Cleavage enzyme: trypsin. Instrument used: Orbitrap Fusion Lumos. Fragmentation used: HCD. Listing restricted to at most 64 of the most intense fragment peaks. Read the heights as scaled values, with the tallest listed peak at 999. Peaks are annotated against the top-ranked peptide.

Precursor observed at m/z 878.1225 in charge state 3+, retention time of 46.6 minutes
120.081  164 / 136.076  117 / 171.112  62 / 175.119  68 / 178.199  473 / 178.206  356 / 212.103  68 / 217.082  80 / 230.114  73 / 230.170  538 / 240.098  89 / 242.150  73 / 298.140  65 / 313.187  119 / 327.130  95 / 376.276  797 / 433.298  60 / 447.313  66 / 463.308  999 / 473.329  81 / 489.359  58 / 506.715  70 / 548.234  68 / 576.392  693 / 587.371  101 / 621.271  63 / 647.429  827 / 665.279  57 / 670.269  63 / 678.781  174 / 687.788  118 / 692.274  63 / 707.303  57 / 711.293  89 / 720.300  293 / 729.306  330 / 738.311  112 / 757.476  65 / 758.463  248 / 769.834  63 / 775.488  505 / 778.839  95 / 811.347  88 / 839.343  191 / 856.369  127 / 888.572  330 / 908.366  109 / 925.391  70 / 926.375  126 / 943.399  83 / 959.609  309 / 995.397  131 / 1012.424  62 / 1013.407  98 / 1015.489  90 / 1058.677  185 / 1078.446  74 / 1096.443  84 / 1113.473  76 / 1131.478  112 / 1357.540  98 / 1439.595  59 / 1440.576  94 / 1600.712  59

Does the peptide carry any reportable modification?
Yes, namely a TMT 6/10/11-plex tag on K23.

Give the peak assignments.
120.081 (immonium F), 171.112 (VA internal), 212.103 (TQ-H2O internal), 217.082 (DT internal), 230.114 (TQ internal), 230.170 (cleaved tag), 240.098 (b2-NH3), 242.150 (LQ internal), 313.187 (ALQ internal), 376.276 (y1), 463.308 (y2), 506.715 (b10-H2O++), 576.392 (y3), 621.271 (b12-H2O++), 647.429 (y4), 678.781 (b13-H2O++), 687.788 (b13++), 692.274 (b7-NH3), 729.306 (b14-H2O++), 738.311 (b14++), 757.476 (y5-H2O), 758.463 (y5-NH3), 775.488 (y5), 778.839 (b15-H2O++), 839.343 (b8-NH3), 856.369 (b8), 888.572 (y6), 925.391 (b9-H2O), 926.375 (b9-NH3), 943.399 (b9), 959.609 (y7), 1012.424 (b10-H2O), 1013.407 (b10-NH3), 1058.677 (y8), 1113.473 (b11-H2O), 1131.478 (b11), 1357.540 (b13-NH3)

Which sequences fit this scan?
QQNSHGGFSSTQDTVVALQALSK(+229.16)
Posterior probability: 99%

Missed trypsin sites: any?
None.

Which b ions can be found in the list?
b8, b9, b11, b13 and b14.

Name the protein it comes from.
Pregnancy zone protein (Pzp, Q61838), residues 1259 to 1281.